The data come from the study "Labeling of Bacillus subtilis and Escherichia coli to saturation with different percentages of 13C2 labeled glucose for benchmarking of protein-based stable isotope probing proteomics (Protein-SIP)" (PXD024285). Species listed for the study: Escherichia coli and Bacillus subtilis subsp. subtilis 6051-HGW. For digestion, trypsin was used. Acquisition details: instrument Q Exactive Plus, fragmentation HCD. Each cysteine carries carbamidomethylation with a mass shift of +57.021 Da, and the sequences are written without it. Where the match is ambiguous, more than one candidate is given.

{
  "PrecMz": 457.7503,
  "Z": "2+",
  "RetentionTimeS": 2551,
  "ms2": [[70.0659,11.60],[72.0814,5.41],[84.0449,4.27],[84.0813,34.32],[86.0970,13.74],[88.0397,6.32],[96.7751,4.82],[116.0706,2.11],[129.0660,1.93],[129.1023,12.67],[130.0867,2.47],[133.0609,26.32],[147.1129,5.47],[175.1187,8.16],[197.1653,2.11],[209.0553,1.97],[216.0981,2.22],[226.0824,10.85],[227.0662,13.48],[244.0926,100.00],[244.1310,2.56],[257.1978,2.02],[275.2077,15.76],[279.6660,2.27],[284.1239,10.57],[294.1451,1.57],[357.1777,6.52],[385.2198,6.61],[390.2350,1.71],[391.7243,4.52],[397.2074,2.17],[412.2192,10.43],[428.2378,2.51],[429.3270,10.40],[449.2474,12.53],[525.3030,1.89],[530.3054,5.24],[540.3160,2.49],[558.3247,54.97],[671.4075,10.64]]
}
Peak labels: 147.1129: y1 +K, 275.2077: y2 +K, 390.2350: y3 +D, 558.3247: y5 +PA, 279.6660: y5 2+, 671.4075: y6 +L, 244.0926: b2 +DQ, 357.1777: b3 +L, 129.1023: y1-H2O, 130.0867: y1-NH3, 257.1978: y2-H2O, 540.3160: y5-H2O, 391.7243: y7-NH3 2+, 226.0824: b2-H2O, 227.0662: b2-NH3, 88.0397: a1, 216.0981: a2, 244.1310: int(DK), 284.1239: int(PAD), 397.2074: int(LPAD), 412.2192: int(PADK), 70.0659: imm. P, 84.0449: imm. Q-NH3, 84.0813: imm. K-NH3, 86.0970: imm. L/I
Possible sequences:
1. DQLPADKK [99%]
Calculated monoisotopic mass: 913.4869 Da; Bond coverage: 5 of 7; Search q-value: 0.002; Organism: Escherichia coli; Measured neutral mass: 913.486 Da; Peptide ends: one end was not made by the enzyme; Stretches of unproven order: D1-Q2, P4-A5